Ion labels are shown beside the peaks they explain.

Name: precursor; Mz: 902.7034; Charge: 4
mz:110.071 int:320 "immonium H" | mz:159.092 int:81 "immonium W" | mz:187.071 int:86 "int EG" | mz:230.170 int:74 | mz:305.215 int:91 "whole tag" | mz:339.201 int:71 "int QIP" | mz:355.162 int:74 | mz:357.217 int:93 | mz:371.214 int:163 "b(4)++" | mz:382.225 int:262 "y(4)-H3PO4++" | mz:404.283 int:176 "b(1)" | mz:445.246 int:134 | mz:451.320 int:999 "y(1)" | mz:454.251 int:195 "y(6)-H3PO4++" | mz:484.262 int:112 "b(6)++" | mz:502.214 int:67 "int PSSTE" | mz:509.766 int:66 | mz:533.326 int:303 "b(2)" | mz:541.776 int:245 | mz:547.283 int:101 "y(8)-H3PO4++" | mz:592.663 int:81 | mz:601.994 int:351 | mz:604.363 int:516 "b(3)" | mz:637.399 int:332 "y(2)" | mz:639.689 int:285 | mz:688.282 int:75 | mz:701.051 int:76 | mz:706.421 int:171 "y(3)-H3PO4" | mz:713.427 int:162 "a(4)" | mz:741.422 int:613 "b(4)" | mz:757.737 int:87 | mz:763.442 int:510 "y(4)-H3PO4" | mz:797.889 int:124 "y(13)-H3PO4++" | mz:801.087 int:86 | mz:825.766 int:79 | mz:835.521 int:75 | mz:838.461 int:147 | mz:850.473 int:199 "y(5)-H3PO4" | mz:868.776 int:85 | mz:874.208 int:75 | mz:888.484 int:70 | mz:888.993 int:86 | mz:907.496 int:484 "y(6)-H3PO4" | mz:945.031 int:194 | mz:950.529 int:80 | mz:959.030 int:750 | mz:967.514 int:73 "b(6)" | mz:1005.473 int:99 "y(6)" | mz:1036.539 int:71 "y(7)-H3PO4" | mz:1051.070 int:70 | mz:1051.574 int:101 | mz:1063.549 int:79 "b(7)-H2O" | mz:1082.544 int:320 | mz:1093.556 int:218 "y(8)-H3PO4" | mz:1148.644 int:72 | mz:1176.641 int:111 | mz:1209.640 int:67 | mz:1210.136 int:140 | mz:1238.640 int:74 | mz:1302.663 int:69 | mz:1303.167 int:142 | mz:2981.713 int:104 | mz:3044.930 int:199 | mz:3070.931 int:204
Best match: [+304.2071]-VEAHPENNRPIIQIPSSTEGEGSGS[+79.9663]WK[+304.2071] (prob. 99%)
Modified residues: a TMTpro tag on the N-terminus, phosphorylation on S25 and a TMTpro tag on K27 | Molecular formula: C141[13C]14H246N39[15N]4O53P | Mass error: -3.3 ppm | Backbone bonds with an ion: 8 of 26 | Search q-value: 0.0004 | Order not fixed by the main ion series: P5-E6, N7-E21, G22-S25

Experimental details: Species sampled: Mus musculus. Sample conditions: material: whole brain; time: postnatal day 21; extract: phosphopeptide immunoaffinity enrichment. Enzyme used for proteolysis: trypsin. Run on Orbitrap Fusion, fragmented with HCD.